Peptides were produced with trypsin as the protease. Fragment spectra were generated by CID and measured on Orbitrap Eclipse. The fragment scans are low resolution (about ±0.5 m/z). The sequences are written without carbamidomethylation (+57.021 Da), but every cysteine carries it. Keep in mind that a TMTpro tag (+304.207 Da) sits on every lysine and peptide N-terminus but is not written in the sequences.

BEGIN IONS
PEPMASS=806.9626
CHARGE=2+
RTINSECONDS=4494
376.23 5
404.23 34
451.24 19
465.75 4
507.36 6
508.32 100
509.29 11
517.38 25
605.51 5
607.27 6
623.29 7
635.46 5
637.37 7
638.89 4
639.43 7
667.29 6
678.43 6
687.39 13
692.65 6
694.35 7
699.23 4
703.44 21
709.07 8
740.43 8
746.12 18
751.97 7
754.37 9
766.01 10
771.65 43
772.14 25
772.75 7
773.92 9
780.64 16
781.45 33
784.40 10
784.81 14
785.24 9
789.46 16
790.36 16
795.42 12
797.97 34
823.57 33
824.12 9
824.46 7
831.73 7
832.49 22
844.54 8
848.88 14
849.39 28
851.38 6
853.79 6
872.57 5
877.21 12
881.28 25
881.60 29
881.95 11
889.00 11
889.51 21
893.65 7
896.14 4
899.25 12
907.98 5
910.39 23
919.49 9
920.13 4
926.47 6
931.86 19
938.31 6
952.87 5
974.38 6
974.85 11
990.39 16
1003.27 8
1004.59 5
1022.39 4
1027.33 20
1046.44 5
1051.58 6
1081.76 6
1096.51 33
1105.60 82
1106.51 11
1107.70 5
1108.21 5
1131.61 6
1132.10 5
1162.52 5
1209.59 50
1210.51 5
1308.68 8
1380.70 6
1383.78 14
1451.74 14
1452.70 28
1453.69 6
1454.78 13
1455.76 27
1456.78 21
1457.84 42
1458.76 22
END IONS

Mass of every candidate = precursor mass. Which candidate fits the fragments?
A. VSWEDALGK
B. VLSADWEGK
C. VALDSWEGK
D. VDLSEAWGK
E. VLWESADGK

Result: E, VLWESADGK. The number of matched b and y ions is 8 for A, 13 for B, 12 for C, 10 for D and 17 for E.

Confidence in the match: 99%
Assignments: 376.23 [a1]; 404.23 [b1]; 451.24 [y1]; 508.32 [y2]; 509.29 [y2 13C]; 517.38 [b2]; 623.29 [y3]; 694.35 [y4]; 703.44 [b3]; 781.45 [y5]; 797.97 [parent-H2O 2+]; 832.49 [b4]; 910.39 [y6]; 919.49 [b5]; 990.39 [b6]; 1096.51 [y7]; 1105.60 [b7]; 1106.51 [b7 13C]; 1162.52 [b8]; 1209.59 [y8]; 1210.51 [y8 13C]